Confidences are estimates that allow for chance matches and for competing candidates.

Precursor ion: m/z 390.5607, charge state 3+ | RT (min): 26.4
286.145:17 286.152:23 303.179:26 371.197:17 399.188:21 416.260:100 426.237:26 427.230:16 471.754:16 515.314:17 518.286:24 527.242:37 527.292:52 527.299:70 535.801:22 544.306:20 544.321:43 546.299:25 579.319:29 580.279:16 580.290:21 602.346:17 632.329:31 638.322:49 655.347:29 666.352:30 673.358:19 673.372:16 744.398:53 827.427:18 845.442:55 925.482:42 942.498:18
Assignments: 286.152 y2-17, 303.179 y2, 399.188 int. PTAE, 416.260 y3, 471.754 y8^2+, 527.242 int. PTAEQ, 527.292 y4-17, 535.801 y9^2+, 544.321 y4, 655.347 y5-18, 673.358 y5, 744.398 y6, 827.427 y7-18, 845.442 y7, 925.482 y8-17, 942.498 y8
Possible identities:
1. VKPTAEQIQR - high, 99%
Modified residues: none
Theoretical neutral mass: 1168.6564 Da
Precursor error: +3.3 ppm
Explained intensity: 57%
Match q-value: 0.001

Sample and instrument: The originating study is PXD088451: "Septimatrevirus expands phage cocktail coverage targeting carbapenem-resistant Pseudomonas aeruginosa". Proteins extracted in SDT buffer at 95°C, FASP digestion with trypsin, peptides extracted with formic acid/acetonitrile into PEG-preloaded vials; nanoLC (RSLC, 2-column, 108 min) DDA on timsTOF HT. The peptides result from digestion with trypsin. Spectra from timsTOF HT.